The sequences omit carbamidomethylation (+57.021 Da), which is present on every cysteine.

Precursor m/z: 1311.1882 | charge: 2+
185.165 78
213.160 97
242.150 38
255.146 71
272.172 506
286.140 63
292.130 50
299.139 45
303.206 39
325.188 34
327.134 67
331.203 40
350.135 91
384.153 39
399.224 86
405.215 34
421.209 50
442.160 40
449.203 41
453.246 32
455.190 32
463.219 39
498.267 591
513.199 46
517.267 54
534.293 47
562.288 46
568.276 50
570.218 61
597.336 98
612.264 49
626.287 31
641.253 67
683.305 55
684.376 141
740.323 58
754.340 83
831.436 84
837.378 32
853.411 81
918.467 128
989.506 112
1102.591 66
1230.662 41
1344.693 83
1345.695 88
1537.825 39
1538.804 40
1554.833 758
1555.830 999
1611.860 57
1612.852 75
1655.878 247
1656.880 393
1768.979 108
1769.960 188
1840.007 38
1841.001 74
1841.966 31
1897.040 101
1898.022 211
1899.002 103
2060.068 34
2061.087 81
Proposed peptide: IVADYYGALTPINQLASFSVPEPR
Reliability: 99%
Mods: none | Calculated monoisotopic mass: 2620.3537 Da | Precursor mass error: +3.1 ppm | Intensity explained: 76% | Cleavages seen: 15 of 23 | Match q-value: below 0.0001 | Observed mass: 2620.362 Da
Explained peaks: 272.172 y2 | 498.267 y4 | 597.336 y5 | 831.436 y7 | 918.467 y8 | 989.506 y9 | 1102.591 y10 | 1344.693 y12 | 1554.833 y14 | 1655.878 y15 | 1840.007 y17 | 2060.068 y19 | 213.160 b2 | 399.224 b4 | 562.288 b5 | 853.411 b8 | 255.146 y2-NH3 | 185.165 a2 | 534.293 a5 | 242.150 internal QL | 286.140 internal VAD | 292.130 internal YGA | 299.139 internal YY-CO | 325.188 internal PIN | 327.134 internal YY | 350.135 internal ADY | 384.153 internal YYG | 405.215 internal YGAL | 421.209 internal SFSV | 442.160 internal DYY | 449.203 internal VADY | 453.246 internal PINQ | 455.190 internal YYGA | 513.199 internal ADYY | 1345.695 y12 iso1 | 1555.830 y14 iso1 | 1656.880 y15 iso1 | 1841.001 y17 iso1 | 2061.087 y19 iso1

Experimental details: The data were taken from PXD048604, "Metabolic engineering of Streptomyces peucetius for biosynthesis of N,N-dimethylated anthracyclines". Sample from Streptomyces peucetius subsp. caesius. Digestion: trypsin. Acquisition details: instrument Q Exactive HF, fragmentation HCD.